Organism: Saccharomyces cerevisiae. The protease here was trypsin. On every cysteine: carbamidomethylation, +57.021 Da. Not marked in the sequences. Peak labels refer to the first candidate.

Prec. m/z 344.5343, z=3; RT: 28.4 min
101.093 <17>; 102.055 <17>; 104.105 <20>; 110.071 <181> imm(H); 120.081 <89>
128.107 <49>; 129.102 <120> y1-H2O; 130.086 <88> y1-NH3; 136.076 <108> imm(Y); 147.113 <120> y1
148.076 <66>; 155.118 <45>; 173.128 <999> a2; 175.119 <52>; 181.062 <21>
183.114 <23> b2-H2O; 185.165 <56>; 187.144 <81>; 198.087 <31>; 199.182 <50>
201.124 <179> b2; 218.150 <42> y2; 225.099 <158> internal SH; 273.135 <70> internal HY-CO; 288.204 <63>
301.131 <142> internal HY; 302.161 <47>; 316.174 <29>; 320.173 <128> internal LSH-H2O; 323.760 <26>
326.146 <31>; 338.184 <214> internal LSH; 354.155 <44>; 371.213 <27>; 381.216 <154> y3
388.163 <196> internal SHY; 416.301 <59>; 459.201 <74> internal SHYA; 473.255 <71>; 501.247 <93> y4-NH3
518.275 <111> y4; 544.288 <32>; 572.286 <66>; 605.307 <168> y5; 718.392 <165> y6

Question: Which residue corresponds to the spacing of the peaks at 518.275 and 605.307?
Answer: A difference of 87.032 is observed; it matches serine (S), residue mass 87.032.

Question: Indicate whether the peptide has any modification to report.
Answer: None.

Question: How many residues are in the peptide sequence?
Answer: It contains 9 residues.

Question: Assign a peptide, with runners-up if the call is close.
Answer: LSILSHYAK (99%)

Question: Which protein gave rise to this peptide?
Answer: DNA-directed RNA polymerase III subunit RPC1 (RPO31, P04051), residues 483 to 491.

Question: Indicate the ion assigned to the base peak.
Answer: The peak at m/z 173.128 is assigned to a2, which represents the first 2 residues (LS), charge 1+, minus CO.

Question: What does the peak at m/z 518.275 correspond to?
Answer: m/z 518.275, ion y4, the last 4 residues (HYAK), charge 1+.